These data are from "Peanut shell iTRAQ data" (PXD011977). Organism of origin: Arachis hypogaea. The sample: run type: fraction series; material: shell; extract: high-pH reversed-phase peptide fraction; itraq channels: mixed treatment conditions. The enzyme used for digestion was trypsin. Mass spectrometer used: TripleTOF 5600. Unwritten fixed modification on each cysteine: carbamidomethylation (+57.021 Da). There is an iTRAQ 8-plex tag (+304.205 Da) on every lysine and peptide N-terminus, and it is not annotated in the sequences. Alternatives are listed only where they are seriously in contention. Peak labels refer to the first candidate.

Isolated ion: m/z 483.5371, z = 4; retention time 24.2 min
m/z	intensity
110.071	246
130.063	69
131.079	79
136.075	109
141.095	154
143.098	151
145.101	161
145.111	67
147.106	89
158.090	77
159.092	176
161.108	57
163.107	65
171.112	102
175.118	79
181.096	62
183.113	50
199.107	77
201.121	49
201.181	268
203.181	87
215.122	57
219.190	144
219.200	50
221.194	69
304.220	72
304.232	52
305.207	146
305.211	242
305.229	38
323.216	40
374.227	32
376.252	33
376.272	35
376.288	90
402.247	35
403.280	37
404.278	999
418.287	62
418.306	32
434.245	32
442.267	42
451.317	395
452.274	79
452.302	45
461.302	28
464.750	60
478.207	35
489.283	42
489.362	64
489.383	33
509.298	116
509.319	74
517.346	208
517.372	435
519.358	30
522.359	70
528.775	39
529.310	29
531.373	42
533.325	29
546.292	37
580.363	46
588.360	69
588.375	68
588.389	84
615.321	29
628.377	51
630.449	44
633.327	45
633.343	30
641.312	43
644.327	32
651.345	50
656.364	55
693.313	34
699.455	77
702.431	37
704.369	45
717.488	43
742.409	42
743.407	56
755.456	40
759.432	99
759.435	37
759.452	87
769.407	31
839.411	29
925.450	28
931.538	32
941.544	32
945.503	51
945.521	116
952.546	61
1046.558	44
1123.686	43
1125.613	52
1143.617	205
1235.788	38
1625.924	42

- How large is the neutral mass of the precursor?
  A neutral mass of 1930.119 Da follows from (m/z − 1.00728) × 4.

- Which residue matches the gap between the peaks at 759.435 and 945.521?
  The residue mass of tryptophan (W) is 186.079, which matches the gap of 186.086.

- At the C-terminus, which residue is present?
  Lysine [K].

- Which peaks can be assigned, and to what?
  404.278 = b1, 517.372 = b2, 451.317 = y1, 110.071 = imm(H), 305.211 = cleaved tag, 1143.617 = y7, 159.092 = imm(W), 945.521 = y5, 376.288 = a1, 588.375 = y2, 489.362 = a2, 464.750 = y5-NH3++, 1125.613 = y7-H2O, 651.345 = y9++, 1046.558 = y6, 630.449 = b3, 717.488 = b4, 742.409 = y4-NH3, 702.431 = y3, 759.435 = y4

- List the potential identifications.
  VLISAPTWGNHK
Estimated confidence: high, 99%
Lower-ranked matches: none close
Probable second peptide in the scan: FGFSASGSLGGR (3+), giving 175.118 = y1, 402.247 = y4, 509.298 = b2, 633.327 = y7, 656.364 = b3, 704.369 = y8